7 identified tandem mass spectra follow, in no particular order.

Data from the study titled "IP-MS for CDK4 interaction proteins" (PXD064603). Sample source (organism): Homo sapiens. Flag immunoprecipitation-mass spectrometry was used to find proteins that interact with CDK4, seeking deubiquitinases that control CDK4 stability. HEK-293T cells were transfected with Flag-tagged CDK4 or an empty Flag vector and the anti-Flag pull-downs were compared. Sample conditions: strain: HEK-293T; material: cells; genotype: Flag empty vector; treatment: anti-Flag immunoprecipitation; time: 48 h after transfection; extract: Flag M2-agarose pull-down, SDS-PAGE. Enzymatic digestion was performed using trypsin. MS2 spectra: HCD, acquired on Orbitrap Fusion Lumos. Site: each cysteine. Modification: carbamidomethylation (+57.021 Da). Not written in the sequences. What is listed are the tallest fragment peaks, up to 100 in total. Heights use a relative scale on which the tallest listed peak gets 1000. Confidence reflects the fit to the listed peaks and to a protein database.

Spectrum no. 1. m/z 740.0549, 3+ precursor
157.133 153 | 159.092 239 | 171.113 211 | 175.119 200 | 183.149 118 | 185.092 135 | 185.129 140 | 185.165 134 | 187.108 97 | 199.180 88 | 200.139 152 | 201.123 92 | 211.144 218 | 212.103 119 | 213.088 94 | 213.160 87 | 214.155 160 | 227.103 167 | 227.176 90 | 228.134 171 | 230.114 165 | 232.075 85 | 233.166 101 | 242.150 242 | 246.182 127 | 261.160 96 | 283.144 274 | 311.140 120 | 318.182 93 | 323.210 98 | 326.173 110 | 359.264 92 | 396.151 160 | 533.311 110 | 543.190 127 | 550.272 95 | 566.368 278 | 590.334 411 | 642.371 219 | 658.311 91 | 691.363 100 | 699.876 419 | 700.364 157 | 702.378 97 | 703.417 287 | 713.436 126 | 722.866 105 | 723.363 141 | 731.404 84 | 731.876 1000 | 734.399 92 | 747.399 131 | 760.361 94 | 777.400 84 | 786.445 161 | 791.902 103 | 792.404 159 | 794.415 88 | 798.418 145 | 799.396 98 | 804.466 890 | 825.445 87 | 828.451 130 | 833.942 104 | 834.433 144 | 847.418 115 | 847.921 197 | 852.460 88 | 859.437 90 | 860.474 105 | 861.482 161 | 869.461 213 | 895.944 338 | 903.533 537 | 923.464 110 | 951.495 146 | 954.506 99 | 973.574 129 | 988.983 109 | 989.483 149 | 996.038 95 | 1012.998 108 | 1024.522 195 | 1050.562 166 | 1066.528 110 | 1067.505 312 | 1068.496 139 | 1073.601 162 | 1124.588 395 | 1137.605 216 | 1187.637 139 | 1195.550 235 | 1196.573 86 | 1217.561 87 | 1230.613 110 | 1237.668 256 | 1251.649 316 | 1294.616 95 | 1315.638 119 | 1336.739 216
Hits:
#1 AVFYAACVVLGLQYLHEHK [probable]
Precursor mass error: +1.1 ppm; Backbone bonds with an ion: 9 of 18; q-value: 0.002; Protein: Serine/threonine-protein kinase N2 (PKN2, Q16513); Protein positions: 759-777; Protein's organism: Homo sapiens
Labelled peaks: {"171.11": "b2", "318.18": "b3", "550.27": "y4", "798.42": "y13 2+", "833.94": "y14 2+", "869.46": "y15 2+", "1024.52": "y17 2+", "1124.59": "y9", "1237.67": "y10", "1336.74": "y11"}

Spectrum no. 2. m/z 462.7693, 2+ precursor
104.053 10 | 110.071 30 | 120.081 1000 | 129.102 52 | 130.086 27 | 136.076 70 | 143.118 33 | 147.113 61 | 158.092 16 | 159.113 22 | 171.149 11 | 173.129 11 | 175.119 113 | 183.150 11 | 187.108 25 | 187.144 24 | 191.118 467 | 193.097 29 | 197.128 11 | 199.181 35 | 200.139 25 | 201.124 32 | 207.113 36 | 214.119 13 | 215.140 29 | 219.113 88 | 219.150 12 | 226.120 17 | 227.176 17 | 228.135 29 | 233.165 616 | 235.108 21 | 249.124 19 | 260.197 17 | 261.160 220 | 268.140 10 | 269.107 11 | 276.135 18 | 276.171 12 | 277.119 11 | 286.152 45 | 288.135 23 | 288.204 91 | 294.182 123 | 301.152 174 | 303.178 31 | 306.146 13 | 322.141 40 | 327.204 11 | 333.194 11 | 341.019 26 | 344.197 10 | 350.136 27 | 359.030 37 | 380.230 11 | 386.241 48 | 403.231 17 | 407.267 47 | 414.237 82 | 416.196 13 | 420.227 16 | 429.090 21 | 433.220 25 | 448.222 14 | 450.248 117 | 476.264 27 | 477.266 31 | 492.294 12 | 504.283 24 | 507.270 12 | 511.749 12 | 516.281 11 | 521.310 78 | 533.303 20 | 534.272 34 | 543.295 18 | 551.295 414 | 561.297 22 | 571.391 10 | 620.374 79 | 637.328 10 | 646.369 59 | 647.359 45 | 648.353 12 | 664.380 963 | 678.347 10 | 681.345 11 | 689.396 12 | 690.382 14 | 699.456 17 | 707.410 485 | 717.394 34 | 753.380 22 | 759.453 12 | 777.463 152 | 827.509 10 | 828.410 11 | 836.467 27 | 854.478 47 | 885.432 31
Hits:
#1 FLLTFQR [secure]
Precursor mass error: +1.3 ppm; Backbone bonds with an ion: 6 of 6; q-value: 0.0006; Protein: Adenylate cyclase type 6 (ADCY6, O43306); Protein positions: 648-654; Protein's organism: Homo sapiens
Labelled peaks: {"120.08": "imm(F)", "158.09": "y1-NH3", "175.12": "y1", "187.14": "LT-CO internal", "197.13": "LT-H2O internal", "199.18": "LL-CO internal", "215.14": "LT internal", "227.18": "LL internal", "233.17": "a2", "249.12": "TF internal", "261.16": "b2", "276.14": "FQ internal", "286.15": "y2-NH3", "303.18": "y2", "380.23": "y6-H2O 2+", "433.22": "y3-NH3", "450.25": "y3", "534.27": "y4-NH3", "551.30": "y4", "646.37": "y5-H2O", "647.36": "y5-NH3", "664.38": "y5", "759.45": "y6-H2O", "777.46": "y6"}

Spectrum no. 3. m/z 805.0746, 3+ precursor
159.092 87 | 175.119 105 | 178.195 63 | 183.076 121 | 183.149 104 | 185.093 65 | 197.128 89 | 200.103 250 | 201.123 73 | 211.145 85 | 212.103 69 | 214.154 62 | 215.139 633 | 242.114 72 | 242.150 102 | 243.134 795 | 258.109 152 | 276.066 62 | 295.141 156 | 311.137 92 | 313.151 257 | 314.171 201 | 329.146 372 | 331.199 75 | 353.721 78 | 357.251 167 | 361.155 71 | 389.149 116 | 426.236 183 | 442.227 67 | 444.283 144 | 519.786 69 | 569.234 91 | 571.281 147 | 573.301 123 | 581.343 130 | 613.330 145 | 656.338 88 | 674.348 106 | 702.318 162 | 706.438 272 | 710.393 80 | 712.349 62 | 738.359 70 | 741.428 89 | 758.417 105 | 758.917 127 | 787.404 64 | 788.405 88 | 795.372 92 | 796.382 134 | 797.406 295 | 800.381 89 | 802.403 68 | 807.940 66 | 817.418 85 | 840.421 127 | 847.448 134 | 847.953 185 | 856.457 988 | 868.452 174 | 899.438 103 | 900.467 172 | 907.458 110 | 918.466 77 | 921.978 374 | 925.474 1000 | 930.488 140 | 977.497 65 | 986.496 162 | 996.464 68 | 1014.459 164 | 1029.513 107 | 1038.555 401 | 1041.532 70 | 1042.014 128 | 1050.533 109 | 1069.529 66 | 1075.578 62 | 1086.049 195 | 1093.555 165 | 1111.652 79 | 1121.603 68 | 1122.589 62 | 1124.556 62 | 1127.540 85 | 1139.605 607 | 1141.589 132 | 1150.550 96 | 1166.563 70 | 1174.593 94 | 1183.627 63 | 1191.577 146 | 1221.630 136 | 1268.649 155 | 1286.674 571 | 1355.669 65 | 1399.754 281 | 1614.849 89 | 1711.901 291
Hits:
#1 LEAQEMPSQLFTLGASEHSPLK [secure]
Precursor mass error: +1.0 ppm; Backbone bonds with an ion: 18 of 21; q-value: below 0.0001; Protein: Nectin-2 (NECTIN2, Q92692); Protein positions: 415-436; Protein's organism: Homo sapiens
Labelled peaks: {"183.15": "PL-CO internal", "185.09": "PS internal", "200.10": "AQ internal", "211.15": "PL internal", "214.15": "QL-CO internal", "215.14": "a2", "242.15": "QL internal", "243.13": "b2", "258.11": "QE internal", "295.14": "PSQ-H2O internal", "311.14": "EAQ-H2O internal", "313.15": "PSQ internal", "314.17": "b3", "329.15": "EAQ internal", "357.25": "y3", "389.15": "QEM internal", "426.24": "PSQL internal", "442.23": "b4", "444.28": "y4", "519.79": "y10 2+", "571.28": "b5", "573.30": "PSQLF internal", "581.34": "y5", "674.35": "PSQLFT internal", "702.32": "b6", "710.39": "y6", "797.41": "y7", "807.94": "y15 2+", "847.45": "y16-H2O 2+", "847.95": "y16-NH3 2+", "856.46": "y16 2+", "868.45": "y8", "907.46": "y9-H2O", "921.98": "y17 2+", "925.47": "y9", "977.50": "y18-H2O 2+", "986.50": "y18 2+", "996.46": "b9-H2O", "1014.46": "b9", "1038.56": "y10", "1041.53": "y19-H2O 2+", "1042.01": "y19-NH3 2+", "1050.53": "y19 2+", "1086.05": "y20 2+", "1121.60": "y11-H2O", "1122.59": "y11-NH3", "1127.54": "b10", "1139.61": "y11", "1150.55": "y21 2+", "1268.65": "y12-H2O", "1286.67": "y12", "1399.75": "y13", "1614.85": "y15", "1711.90": "y16"}

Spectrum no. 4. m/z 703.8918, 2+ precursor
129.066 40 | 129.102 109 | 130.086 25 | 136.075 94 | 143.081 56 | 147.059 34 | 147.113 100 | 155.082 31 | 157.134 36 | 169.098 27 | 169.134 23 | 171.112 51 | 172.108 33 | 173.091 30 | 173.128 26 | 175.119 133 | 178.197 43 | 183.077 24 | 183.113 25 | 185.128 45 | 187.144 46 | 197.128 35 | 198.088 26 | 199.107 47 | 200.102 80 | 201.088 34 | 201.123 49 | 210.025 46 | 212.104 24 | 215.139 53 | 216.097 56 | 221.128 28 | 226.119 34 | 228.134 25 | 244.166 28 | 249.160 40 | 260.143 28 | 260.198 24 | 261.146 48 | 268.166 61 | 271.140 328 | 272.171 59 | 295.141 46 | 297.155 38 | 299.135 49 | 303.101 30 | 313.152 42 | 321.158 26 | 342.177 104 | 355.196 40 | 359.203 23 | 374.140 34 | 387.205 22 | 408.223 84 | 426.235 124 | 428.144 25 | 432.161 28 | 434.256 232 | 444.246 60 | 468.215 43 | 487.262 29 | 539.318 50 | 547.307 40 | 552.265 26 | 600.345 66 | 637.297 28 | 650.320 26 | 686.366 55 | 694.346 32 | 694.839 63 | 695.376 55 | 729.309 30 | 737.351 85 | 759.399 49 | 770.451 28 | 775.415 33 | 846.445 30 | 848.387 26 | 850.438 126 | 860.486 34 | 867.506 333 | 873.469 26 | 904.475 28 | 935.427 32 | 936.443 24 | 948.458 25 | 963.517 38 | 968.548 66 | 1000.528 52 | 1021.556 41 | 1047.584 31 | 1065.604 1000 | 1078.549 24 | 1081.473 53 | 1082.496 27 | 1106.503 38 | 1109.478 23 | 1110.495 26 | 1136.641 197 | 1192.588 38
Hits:
#1 AAQAPTPGLLQSPR [secure]
Precursor mass error: +0.9 ppm; Backbone bonds with an ion: 12 of 13; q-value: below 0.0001; Protein: Oxysterol-binding protein-related protein 5 (OSBPL5, Q9H0X9); Protein positions: 846-859; Protein's organism: Homo sapiens
Labelled peaks: {"143.08": "b2", "155.08": "PG internal", "169.10": "AP internal", "171.11": "GL internal", "172.11": "AQ-CO internal", "175.12": "y1", "198.09": "QS-H2O internal", "199.11": "PT internal", "200.10": "AQ internal", "216.10": "QS internal", "268.17": "PGL internal", "271.14": "b3", "272.17": "y2", "295.14": "QSP-H2O internal", "297.16": "QAP internal", "313.15": "QSP internal", "342.18": "b4", "359.20": "y3", "426.24": "LQSP internal", "434.26": "y8 2+", "487.26": "y4", "600.35": "y5", "694.35": "b8", "695.38": "prec-NH3 2+", "770.45": "y7", "867.51": "y8", "968.55": "y9", "1047.58": "y10-H2O", "1065.60": "y10", "1136.64": "y11"}

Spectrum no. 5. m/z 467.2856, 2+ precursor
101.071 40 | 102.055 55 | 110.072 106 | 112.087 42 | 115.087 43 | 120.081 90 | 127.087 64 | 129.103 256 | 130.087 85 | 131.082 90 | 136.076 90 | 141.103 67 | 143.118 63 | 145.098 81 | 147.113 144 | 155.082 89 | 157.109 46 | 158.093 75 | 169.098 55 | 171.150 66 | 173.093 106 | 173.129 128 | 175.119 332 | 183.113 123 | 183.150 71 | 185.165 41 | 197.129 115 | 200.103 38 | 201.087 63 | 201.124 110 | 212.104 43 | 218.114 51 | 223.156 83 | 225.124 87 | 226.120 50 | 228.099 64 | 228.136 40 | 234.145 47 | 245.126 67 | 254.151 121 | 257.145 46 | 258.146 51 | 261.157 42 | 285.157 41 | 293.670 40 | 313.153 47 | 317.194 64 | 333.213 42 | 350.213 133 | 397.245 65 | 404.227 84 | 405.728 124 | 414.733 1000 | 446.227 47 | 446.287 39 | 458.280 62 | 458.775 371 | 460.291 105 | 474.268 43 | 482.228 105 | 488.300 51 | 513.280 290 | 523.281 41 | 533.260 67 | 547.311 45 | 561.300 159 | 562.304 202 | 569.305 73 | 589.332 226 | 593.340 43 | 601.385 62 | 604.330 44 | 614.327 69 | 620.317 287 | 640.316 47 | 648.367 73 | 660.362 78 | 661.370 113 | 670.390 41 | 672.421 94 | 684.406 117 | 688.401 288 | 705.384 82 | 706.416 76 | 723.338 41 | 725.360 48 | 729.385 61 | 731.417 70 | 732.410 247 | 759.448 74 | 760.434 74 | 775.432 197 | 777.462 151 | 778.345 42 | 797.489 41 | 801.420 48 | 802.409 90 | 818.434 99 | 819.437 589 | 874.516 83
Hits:
#1 RALFLASR [secure]
Precursor mass error: +1.1 ppm; Backbone bonds with an ion: 7 of 7; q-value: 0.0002; Protein: Integrin alpha-5 (ITGA5, P08648); Protein positions: 559-566; Protein's organism: Homo sapiens
Labelled peaks: {"112.09": "imm(R-NH3)", "120.08": "imm(F)", "157.11": "y1-H2O", "158.09": "y1-NH3", "175.12": "y1", "245.13": "y2-NH3", "458.28": "prec-H2O 2+", "458.78": "prec-NH3 2+", "488.30": "b4", "593.34": "y5", "601.39": "b5", "672.42": "b6", "706.42": "y6", "759.45": "b7", "760.43": "y7-NH3", "777.46": "y7"}

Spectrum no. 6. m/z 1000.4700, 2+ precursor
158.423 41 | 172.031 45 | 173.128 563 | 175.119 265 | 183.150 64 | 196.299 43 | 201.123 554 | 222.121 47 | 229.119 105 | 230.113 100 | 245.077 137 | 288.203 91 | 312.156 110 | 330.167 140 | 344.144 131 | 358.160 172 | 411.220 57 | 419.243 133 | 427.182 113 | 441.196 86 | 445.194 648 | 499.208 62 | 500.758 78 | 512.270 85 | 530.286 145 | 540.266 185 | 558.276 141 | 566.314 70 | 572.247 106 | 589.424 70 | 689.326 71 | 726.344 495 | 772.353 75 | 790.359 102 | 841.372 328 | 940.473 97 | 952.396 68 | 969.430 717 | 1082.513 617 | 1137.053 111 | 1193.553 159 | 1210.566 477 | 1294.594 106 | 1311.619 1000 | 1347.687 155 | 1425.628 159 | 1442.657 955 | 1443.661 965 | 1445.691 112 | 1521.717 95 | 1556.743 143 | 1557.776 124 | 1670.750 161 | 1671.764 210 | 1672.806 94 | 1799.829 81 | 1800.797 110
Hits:
#1 TVEDIMTQLQDCFMIR [secure]
Precursor mass error: +2.1 ppm; Backbone bonds with an ion: 14 of 15; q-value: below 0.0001; Protein: Metal transporter CNNM4 (CNNM4, Q6P4Q7); Protein positions: 372-387; Protein's organism: Homo sapiens
Labelled peaks: {"173.13": "a2", "175.12": "y1", "201.12": "b2", "229.12": "VE internal", "230.11": "TQ internal", "245.08": "ED internal", "288.20": "y2", "312.16": "b3-H2O", "330.17": "b3", "344.14": "VED internal", "358.16": "EDI internal", "419.24": "y3", "427.18": "b4-H2O", "445.19": "b4", "530.29": "a5", "540.27": "b5-H2O", "558.28": "b5", "566.31": "y4", "689.33": "b6", "726.34": "y5", "772.35": "b7-H2O", "790.36": "b7", "841.37": "y6", "952.40": "y7-NH3", "969.43": "y7", "1082.51": "y8", "1193.55": "y9-NH3", "1210.57": "y9", "1294.59": "y10-NH3", "1311.62": "y10", "1425.63": "y11-NH3", "1442.66": "y11", "1443.66": "y11 isotope", "1670.75": "y13", "1671.76": "y13 isotope", "1799.83": "y14"}

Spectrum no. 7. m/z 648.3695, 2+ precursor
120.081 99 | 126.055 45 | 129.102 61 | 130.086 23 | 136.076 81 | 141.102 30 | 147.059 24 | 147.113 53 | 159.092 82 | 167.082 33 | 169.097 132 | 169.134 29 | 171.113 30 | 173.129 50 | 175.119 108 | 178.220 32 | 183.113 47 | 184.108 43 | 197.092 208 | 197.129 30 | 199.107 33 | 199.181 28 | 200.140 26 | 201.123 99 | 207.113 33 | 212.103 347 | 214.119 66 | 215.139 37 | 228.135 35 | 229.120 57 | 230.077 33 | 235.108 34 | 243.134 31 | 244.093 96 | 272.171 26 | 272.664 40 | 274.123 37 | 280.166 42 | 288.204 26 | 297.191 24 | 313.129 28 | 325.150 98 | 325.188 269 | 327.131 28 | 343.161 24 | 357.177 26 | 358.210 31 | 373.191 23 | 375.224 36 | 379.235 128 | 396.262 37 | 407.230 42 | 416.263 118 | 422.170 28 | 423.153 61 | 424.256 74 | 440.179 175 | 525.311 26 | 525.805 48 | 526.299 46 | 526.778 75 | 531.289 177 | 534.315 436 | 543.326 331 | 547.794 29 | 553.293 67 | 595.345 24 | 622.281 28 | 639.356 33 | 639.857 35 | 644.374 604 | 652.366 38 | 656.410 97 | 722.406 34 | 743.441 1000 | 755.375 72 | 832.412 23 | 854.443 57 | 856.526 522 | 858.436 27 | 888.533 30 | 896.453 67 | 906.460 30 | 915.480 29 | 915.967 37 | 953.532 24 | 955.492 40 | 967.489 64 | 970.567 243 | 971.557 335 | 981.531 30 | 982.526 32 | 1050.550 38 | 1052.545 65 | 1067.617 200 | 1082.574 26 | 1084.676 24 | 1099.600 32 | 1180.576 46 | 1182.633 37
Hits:
#1 VPTSAPSLGKPNK [probable]
Precursor mass error: -0.0 ppm; Backbone bonds with an ion: 6 of 12; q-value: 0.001; Protein: Nck-associated protein 5-like (NCKAP5L, Q9HCH0); Protein positions: 797-809; Protein's organism: Homo sapiens
Labelled peaks: {"129.10": "y1-H2O", "130.09": "y1-NH3", "147.11": "y1", "169.13": "a2", "197.13": "b2", "280.17": "b3-H2O", "343.16": "SAPS internal", "357.18": "PTSA internal", "358.21": "y3", "396.26": "LGKP internal", "526.30": "y5-NH3", "543.33": "y5", "553.29": "b6", "639.86": "prec-NH3 2+", "656.41": "y6", "743.44": "y7", "981.53": "y10-NH3", "982.53": "y10-NH3 isotope"}